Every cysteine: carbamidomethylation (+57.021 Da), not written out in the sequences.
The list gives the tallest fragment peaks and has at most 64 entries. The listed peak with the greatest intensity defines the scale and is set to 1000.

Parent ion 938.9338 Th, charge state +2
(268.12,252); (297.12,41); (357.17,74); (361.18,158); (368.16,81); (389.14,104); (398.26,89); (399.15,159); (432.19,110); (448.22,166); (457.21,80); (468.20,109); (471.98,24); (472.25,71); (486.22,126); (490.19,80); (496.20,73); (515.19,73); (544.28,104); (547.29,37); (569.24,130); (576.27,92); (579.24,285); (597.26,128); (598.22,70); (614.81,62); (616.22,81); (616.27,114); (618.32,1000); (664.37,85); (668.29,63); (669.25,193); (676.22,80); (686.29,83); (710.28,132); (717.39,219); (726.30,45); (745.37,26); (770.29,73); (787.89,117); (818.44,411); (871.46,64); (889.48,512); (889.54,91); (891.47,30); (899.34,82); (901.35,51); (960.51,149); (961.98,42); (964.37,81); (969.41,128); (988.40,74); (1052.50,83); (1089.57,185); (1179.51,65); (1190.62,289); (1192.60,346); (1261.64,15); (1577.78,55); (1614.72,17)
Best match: [+42.0106]-MEPDTATEAATVAVSDAR [0.99]
Modified residues: acetylation on the N-terminus; Elemental formula: C76H125N21O32S; Error: +0.5 ppm; Matched intensity: 51%; Organism: Mus musculus; Measured neutral mass: 1875.853 Da; Stretches of unproven order: M1-E2, P3-D4, D16-R18
Identified fragments:
(268.12,252) (?); (297.12,41) (?); (357.17,74) (?); (361.18,158) (y3); (368.16,81) (?); (389.14,104) (?); (398.26,89) (?); (399.15,159) (?); (432.19,110) (?); (448.22,166) (y4); (457.21,80) (?); (468.20,109) (?); (471.98,24) (?); (472.25,71) (y10-17^2); (486.22,126) (?); (490.19,80) (?); (496.20,73) (?); (515.19,73) (b4); (544.28,104) (?); (547.29,37) (y5); (569.24,130) (?); (576.27,92) (?); (579.24,285) (?); (597.26,128) (?); (598.22,70) (b5-18); (614.81,62) (?); (616.22,81) (b5); (616.27,114) (?); (618.32,1000) (y6); (664.37,85) (?); (668.29,63) (?); (669.25,193) (b6-18); (676.22,80) (?); (686.29,83) (?); (710.28,132) (?); (717.39,219) (y7); (726.30,45) (?); (745.37,26) (?); (770.29,73) (b7-18); (787.89,117) (y16^2); (818.44,411) (y8); (871.46,64) (y9-18); (889.48,512) (y9); (889.54,91) (?); (891.47,30) (?); (899.34,82) (b8-18); (901.35,51) (?); (960.51,149) (y10); (961.98,42) (?); (964.37,81) (?); (969.41,128) (?); (988.40,74) (b9); (1052.50,83) (?); (1089.57,185) (y11); (1179.51,65) (?); (1190.62,289) (y12); (1192.60,346) (?); (1261.64,15) (y13); (1577.78,55) (?); (1614.72,17) (?)

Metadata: Sample source (organism): Mus musculus. Conditions of this sample: material: sperm from caudal epididymis; time: 8 weeks old; multiplexed genotypes: Tmem232 knockout and wild type. The peptides result from digestion with trypsin. The spectra were recorded on timsTOF Pro. Peaks come from MaxQuant's processed lists, in which most multiply charged fragments are given as 1+.